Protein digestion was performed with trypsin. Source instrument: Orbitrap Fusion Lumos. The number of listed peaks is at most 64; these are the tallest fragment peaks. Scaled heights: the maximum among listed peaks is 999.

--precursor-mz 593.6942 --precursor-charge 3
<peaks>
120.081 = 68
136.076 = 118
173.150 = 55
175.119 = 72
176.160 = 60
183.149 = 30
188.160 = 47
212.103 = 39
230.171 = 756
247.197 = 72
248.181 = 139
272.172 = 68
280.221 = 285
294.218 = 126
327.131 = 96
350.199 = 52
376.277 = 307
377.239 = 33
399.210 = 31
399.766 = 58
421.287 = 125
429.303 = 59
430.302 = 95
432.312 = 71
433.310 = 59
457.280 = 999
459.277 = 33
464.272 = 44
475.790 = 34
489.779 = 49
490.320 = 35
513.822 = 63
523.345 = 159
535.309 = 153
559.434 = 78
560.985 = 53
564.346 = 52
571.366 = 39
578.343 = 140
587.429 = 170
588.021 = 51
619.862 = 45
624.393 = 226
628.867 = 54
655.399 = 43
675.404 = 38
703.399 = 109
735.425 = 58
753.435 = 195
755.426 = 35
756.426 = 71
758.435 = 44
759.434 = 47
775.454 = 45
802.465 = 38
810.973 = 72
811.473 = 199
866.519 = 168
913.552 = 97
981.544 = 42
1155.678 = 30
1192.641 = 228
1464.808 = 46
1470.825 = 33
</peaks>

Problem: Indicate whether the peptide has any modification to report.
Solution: Yes: a TMT 6/10/11-plex tag on the N-terminus, a TMT 6/10/11-plex tag on K1 and a TMT 6/10/11-plex tag on K9.

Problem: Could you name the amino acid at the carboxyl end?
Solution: Lysine, i.e. K.

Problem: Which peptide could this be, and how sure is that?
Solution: (tmt)-K(tmt)PNDIETFK(tmt) [0.99]

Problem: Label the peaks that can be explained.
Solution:
376.28,y(1)
523.35,y(2)
624.39,y(3)
753.44,y(4)
866.52,y(5)
981.54,y(6)
1192.64,y(8)
587.43,b(1)
294.22,b(1) 2+
399.77,b(3) 2+
913.55,b(4)
457.28,b(4) 2+
513.82,b(5) 2+
1155.68,b(6)
578.34,b(6) 2+
628.87,b(7) 2+
735.43,y(4)-H2O
619.86,b(7)-H2O 2+
559.43,a(1)
588.02,p-NH3 3+
212.10,internal PN
327.13,internal PND
120.08,immonium F
230.17,whole tag

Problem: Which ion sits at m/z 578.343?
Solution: m/z 578.343, ion b(6) 2+, the first 6 residues (KPNDIE), charge 2+.

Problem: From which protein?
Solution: Leucine-rich glioma-inactivated protein 1 (Lgi1, Q9JIA1), residues 331 to 339.

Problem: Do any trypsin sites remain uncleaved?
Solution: Zero missed sites.